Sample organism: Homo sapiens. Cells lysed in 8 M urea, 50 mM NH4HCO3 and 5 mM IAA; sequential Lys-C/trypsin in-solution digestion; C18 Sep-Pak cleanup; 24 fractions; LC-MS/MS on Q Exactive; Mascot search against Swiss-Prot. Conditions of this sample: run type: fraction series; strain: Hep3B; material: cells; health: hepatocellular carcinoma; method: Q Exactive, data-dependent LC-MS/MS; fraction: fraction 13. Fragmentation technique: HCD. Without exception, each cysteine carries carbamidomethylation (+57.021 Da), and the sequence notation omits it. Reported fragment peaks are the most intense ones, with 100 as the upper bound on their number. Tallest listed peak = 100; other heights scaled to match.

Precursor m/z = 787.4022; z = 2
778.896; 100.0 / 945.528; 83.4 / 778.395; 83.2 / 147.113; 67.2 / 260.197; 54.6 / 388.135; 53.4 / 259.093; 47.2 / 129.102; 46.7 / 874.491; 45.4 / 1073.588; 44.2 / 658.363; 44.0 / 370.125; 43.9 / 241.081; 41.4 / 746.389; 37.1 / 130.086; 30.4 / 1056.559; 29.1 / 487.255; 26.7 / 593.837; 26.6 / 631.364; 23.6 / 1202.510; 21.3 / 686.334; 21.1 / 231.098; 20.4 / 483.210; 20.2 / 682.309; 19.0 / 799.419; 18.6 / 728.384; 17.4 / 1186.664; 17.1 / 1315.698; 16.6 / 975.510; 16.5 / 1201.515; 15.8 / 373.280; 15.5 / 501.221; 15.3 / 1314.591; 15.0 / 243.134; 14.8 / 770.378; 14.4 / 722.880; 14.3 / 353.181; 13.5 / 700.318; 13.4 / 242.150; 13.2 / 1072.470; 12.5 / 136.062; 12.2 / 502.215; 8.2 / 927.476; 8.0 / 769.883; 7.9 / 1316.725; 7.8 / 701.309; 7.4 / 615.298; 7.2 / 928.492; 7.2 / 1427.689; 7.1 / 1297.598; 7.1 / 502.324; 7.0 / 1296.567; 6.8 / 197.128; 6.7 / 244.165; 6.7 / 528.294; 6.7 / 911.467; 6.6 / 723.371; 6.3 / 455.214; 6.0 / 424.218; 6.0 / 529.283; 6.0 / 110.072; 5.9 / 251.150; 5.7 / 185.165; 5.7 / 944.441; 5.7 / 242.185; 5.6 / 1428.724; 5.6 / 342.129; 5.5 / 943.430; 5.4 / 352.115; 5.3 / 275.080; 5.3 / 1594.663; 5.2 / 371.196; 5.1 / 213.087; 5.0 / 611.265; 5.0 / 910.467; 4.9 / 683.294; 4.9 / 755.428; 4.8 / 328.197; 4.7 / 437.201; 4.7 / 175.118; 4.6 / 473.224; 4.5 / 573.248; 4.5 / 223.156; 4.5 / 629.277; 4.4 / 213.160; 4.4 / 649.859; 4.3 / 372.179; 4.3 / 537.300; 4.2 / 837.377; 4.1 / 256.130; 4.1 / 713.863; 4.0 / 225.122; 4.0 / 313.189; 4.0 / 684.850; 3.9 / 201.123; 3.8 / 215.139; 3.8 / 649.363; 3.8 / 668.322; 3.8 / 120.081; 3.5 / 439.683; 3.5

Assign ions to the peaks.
{"147.11": "y1 +K", "260.20": "y2 +L", "373.28": "y3 +L", "502.32": "y4 +E", "631.36": "y5 +E", "746.39": "y6 +D", "874.49": "y7 +K", "945.53": "y8 +A", "1073.59": "y9 +Q", "537.30": "y9(2+)", "1186.66": "y10 +L", "593.84": "y10(2+)", "1315.70": "y11 +E", "658.36": "y11(2+)", "722.88": "y12(2+) +E", "259.09": "b2 +EE", "388.14": "b3 +E", "501.22": "b4 +L", "629.28": "b5 +Q", "700.32": "b6 +A", "943.43": "b8 +KD", "1072.47": "b9 +E", "1201.52": "b10 +E", "1314.59": "b11 +L", "1427.69": "b12 +L", "129.10": "y1-18", "130.09": "y1-17", "242.19": "y2-18", "728.38": "y6-18", "928.49": "y8-17", "1056.56": "y9-17", "528.29": "y9-18(2+)", "649.36": "y11-18(2+)", "713.86": "y12-18(2+)", "241.08": "b2-18", "370.13": "b3-18", "483.21": "b4-18", "611.27": "b5-18", "682.31": "b6-18", "683.29": "b6-17", "1297.60": "b11-17", "231.10": "a2", "473.22": "a4", "778.40": "parent-18(2+)", "778.90": "parent-17(2+)", "215.14": "internal EL-28", "225.12": "internal EL-18", "242.15": "internal LQ", "243.13": "internal EL", "313.19": "internal LQA", "328.20": "internal QAK", "372.18": "internal EEL", "502.22": "internal KDEE", "649.86": "y11-18(2+) M+1", "944.44": "b8 M+1", "1202.51": "b10 M+1"}

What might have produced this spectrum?
EEELQAKDEELLK
Chance of being right: 0.99